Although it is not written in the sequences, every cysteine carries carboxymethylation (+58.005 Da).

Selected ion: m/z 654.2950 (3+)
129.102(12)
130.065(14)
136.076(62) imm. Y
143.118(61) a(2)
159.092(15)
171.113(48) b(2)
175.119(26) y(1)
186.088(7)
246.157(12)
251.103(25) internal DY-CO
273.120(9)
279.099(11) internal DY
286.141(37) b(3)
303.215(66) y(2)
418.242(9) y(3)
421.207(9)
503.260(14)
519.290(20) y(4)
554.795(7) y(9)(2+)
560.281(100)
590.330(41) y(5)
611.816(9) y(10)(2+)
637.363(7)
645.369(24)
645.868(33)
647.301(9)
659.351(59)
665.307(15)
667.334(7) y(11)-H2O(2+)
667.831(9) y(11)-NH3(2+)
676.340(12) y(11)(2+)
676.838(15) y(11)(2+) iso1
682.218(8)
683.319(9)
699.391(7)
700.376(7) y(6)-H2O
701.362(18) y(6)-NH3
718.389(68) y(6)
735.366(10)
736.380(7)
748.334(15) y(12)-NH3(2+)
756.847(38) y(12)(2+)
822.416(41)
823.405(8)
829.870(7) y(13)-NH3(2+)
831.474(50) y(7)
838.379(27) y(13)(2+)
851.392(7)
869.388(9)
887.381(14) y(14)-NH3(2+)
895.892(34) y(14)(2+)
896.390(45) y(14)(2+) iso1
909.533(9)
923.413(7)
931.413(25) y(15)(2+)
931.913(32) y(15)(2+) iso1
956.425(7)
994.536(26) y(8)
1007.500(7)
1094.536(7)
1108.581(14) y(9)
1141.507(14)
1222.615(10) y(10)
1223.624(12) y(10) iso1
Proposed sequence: VADYCENNYIQATDKR, 0.99
PTMs: only the fixed ones; Calculated monoisotopic mass: 1959.8633 Da; Error: -0.0 ppm; Intensity explained: 65%; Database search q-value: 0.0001; From protein: Abl interactor 1 (ABI1, Q8IZP0); Protein positions: 29-44; Stretches of unproven order: none
Likely also present: NAHSATTWSGQYVGGAEAR (3+), giving b(2) 186.09, y(2) 246.16, y(5) 503.26, y(6) 560.28, y(7) 659.35, b(7) 683.32, y(8) 822.42, b(9) 956.43, y(10) 1007.50, y(11) 1094.54, b(11) 1141.51

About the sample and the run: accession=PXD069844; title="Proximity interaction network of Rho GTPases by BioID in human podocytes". Source species: Homo sapiens. Conditions of this sample: material: immortalized podocytes, streptavidin pulldown; treatment: BioID bait Rac1; genotype: nucleotide-free mutant. The protease here was trypsin. Measured on Orbitrap Fusion.